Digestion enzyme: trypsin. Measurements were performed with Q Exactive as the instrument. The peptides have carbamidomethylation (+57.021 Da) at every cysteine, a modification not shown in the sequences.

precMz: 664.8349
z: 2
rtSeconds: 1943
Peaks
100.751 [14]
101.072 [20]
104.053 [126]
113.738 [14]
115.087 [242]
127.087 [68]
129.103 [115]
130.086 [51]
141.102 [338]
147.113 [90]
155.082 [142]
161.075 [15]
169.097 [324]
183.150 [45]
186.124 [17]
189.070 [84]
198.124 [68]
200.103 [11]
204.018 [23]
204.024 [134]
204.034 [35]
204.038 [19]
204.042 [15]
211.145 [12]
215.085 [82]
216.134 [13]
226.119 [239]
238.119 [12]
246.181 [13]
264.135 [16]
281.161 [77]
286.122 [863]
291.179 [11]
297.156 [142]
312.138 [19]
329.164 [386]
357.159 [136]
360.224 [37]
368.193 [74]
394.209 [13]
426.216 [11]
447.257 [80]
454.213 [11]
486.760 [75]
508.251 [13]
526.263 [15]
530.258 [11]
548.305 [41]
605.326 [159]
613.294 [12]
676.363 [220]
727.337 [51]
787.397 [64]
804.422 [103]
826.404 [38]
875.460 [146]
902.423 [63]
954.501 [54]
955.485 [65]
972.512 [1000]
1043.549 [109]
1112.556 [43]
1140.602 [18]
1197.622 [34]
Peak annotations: imm Q 101.072, imm M 104.053, int GP-CO 127.087, y1-H2O 129.103, y1-NH3 130.086, int PA-CO 141.102, y1 147.113, int GP 155.082, a2 161.075, int PA 169.097, b2 189.070, int AQ 200.103, int GPA 226.119, y2 246.181, b3 286.122, int PAQ 297.156, a4 329.164, b4 357.159, y3 360.224, int APAQ 368.193, a5 426.216, y4 447.257, b5 454.213, y10 2+ 486.760, int PAQAGT 526.263, y5 548.305, y6 605.326, y7 676.363, y8-NH3 787.397, y8 804.422, y9 875.460, y10-H2O 954.501, y10-NH3 955.485, y10 972.512, y11 1043.549, y12 1140.602, y13 1197.622
Best match: MGPAPAQAGTSNVK 99%
Molecular formula: C55H93N17O19S; Precursor mass error: -0.1 ppm; Intensity explained: 83%; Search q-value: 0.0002; Stretches of unproven order: none